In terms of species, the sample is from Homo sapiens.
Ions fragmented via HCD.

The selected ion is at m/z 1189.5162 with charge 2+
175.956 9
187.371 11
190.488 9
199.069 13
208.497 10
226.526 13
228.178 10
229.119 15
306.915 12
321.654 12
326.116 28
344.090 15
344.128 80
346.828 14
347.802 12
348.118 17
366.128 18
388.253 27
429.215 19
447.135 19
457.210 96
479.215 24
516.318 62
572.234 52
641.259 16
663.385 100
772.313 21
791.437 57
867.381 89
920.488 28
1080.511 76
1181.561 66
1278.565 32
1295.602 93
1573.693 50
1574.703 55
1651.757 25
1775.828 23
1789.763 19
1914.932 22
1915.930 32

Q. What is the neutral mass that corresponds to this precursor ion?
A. Take the m/z, subtract 1.00728, multiply what remains by 2, and you get 2377.018 Da.

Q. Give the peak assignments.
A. {"388.253": "y3", "516.318": "y5", "663.385": "y6", "791.437": "y8", "920.488": "y9", "1080.511": "y10", "1181.561": "y11", "1295.602": "y12", "1573.693": "y14", "1789.763": "y16", "1278.565": "y12-NH3", "229.119": "int(LD)", "447.135": "int(DSED)", "1574.703": "y14 isotope"}

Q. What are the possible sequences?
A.
1. C[Carbamidomethyl]SLLDSEDYNTC[Carbamidomethyl]EGAFGALQK, almost certain

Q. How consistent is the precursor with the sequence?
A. Theoretical m/z 1189.5174; mass error -1.0 ppm.

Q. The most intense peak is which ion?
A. The peak at m/z 663.385 is y6: the last 6 residues (FGALQK), charge 1+.

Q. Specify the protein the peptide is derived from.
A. Transportin-1 (TNPO1, Q92973), residues 142 to 162.